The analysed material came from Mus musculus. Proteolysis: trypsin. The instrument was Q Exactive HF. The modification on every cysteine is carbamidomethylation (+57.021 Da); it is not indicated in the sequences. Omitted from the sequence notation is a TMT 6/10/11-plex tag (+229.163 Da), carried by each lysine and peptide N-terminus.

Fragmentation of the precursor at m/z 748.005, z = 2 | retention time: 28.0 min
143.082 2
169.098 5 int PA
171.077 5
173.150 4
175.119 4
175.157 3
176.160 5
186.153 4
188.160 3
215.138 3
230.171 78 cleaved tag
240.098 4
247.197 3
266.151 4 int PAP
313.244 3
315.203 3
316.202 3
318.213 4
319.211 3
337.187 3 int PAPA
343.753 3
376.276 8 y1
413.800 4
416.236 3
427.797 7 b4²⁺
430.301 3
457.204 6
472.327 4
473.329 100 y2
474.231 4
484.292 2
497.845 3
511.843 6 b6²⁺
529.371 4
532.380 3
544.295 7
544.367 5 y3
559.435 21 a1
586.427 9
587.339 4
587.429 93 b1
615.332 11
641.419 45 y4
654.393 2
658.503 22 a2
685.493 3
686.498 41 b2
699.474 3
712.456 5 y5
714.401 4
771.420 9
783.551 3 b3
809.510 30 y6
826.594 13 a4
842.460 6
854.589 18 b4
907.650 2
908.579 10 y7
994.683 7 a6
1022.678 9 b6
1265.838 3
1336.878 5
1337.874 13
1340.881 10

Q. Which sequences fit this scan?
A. KVPAPAPK [99%]

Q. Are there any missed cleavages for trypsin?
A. Total missed: 1 (after K1).

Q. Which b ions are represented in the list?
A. b1, b2, b3, b4 and b6.

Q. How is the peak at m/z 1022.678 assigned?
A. At m/z 1022.678 the ion is b6, which denotes the first 6 residues (KVPAPA), charge 1+.